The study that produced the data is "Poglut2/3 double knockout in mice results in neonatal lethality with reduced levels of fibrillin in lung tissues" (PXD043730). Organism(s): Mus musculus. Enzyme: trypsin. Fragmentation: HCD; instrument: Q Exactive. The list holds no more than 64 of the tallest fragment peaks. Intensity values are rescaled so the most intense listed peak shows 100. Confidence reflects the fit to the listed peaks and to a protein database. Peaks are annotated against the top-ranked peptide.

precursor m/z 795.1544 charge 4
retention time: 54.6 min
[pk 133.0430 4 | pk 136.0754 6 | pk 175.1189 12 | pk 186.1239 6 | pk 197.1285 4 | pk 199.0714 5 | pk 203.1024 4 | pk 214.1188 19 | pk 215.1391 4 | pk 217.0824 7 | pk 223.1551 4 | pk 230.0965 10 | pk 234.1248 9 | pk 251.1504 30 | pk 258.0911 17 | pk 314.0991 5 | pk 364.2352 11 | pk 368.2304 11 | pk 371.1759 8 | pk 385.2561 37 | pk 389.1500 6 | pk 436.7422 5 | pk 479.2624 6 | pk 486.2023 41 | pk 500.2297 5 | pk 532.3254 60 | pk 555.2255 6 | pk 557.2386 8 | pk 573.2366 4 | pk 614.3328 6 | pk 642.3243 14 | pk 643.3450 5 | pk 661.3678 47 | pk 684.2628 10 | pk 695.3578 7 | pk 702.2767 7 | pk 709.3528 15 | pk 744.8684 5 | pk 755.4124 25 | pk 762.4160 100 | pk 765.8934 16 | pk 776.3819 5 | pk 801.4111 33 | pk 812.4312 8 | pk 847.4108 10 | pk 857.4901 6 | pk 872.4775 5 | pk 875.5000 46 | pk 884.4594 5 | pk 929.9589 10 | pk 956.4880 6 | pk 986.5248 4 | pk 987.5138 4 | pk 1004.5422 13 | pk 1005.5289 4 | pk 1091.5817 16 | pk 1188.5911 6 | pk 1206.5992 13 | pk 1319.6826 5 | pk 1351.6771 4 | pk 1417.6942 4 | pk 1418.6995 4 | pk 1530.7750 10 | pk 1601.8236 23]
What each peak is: 762.4160 [y6], 532.3254 [y4], 661.3678 [y5], 875.5000 [y7], 486.2023 [int PC[Carbamidomethyl]LD], 385.2561 [y3], 801.4111 [b13^2], 251.1504 [b2], 755.4124 [b6], 1601.8236 [b13], 258.0911 [int PC[Carbamidomethyl]], 1091.5817 [y9], 765.8934 [b12^2], 709.3528 [b11^2], 642.3243 [b5], 1206.5992 [y10], 1004.5422 [y8], 175.1189 [y1], 368.2304 [y3-17], 364.2352 [b3], 1530.7750 [b12], 230.0965 [int PC[Carbamidomethyl]-28], 929.9589 [b15^2], 371.1759 [int PC[Carbamidomethyl]L], 812.4312 [b7], 217.0824 [int SE], 702.2767 [int PC[Carbamidomethyl]LDSE], 479.2624 [b4], 389.1500 [int C[Carbamidomethyl]LD], 136.0754 [Imm-Y], 1188.5911 [y10-18], 614.3328 [a5], 857.4901 [y7-18], 199.0714 [int SE-18], 500.2297 [int GPC[Carbamidomethyl]K[Carbamidomethyl]], 1319.6826 [y11], 987.5138 [y8-17], 133.0430 [Imm-C(cam)], 1418.6995 [b11+i], 1417.6942 [b11], 215.1391 [int LT], 223.1551 [a2], 986.5248 [y8-18], 573.2366 [int PC[Carbamidomethyl]LDS], 197.1285 [int LT-18]
Candidates, best first:
1. LHLDYIGPC[Carbamidomethyl]K[Carbamidomethyl]YIAPC[Carbamidomethyl]LDSELTEFPLR [0.70]
2. another sequence or form [0.30]
Measured neutral mass: 3176.588 Da